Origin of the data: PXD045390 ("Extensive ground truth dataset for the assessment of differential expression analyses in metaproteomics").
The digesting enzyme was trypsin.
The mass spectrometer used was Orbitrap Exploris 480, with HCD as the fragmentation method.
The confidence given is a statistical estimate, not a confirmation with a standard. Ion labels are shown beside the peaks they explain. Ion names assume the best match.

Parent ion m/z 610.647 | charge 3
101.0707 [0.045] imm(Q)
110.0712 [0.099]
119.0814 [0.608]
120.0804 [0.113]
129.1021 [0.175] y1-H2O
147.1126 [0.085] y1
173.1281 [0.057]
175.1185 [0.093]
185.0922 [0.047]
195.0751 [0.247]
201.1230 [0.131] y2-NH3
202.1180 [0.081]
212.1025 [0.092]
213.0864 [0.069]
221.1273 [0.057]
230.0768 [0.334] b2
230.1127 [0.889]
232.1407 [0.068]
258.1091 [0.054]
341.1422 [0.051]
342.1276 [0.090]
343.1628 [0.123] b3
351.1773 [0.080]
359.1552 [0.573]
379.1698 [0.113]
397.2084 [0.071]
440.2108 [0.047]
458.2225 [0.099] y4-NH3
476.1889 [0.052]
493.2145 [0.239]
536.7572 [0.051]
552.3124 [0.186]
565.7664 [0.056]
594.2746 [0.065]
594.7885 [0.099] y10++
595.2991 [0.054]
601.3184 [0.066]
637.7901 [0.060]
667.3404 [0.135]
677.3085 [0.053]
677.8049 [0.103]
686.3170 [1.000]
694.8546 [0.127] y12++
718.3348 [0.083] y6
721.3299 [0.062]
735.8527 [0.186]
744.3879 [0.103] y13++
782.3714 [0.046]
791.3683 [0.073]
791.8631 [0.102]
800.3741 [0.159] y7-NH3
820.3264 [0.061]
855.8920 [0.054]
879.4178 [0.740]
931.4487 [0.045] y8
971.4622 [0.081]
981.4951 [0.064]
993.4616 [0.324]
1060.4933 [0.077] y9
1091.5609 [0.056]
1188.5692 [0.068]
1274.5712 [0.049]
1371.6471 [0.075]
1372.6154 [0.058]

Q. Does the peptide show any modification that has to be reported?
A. No, there is none to report.

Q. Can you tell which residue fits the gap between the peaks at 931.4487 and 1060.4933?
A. The gap equals 129.0446 and corresponds to glutamate (E), which has a residue mass of 129.0426.

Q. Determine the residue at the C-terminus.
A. Lysine (K)

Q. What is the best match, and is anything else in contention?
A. DNLVTVKENVDQQEAK - 99%
Likely also present: TQEVPSGHNPDDYITR (3+), giving y1 175.12, b2 230.11, b3 359.16, y4 552.31, y5 667.34, y6 782.37, y7 879.42, y8 993.46, y11 1274.57